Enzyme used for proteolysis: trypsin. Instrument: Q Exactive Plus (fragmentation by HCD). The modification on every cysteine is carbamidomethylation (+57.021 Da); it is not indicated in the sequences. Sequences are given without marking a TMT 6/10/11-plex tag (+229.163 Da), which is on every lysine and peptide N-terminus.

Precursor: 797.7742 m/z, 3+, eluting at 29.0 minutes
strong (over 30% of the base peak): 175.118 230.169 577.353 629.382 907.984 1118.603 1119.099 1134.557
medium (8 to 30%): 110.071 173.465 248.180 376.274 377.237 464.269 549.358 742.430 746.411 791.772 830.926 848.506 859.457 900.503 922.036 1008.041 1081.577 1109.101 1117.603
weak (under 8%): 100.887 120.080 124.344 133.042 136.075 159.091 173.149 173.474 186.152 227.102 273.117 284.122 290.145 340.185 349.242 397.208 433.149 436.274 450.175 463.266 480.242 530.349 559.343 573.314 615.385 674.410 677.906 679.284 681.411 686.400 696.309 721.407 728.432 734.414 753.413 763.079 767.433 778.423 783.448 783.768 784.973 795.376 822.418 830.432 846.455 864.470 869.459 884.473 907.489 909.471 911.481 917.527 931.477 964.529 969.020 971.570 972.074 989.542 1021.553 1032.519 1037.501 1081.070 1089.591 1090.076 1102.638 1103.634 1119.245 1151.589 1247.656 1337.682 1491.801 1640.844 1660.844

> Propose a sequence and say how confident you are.
FSLPPEKPEIVFVCDR (99%)

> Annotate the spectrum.
120.080  imm. F
133.042  imm. C(cam)
175.118  y1
227.102  internal PE
230.169  whole tag
273.117  y2-NH3
290.145  y2
340.185  internal PEI
349.242  a1
377.237  b1
433.149  y3-NH3
436.274  a2
450.175  y3
464.269  b2
549.358  a3
559.343  b3-H2O
577.353  b3
629.382  b7++
674.410  b4
677.906  b8++
679.284  y5-NH3
681.411  internal PPEK
696.309  y5
742.430  b9++
746.411  y10++
791.772  p-H2O+++
795.376  y6
848.506  b11++
859.457  y12++
900.503  b6
907.984  y13++
922.036  b12++
964.529  y14++
971.570  b13++
972.074  b13++ 13C
1008.041  y15++
1037.501  y8
1109.101  b15++
1134.557  y9
1491.801  y10

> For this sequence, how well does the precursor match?
The error is -2.8 ppm relative to the theoretical m/z of 797.7764.

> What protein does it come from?
von Willebrand domain-containing protein (CTHT_0003900, G0RZR5, Chaetomium thermophilum), residues 288 to 303.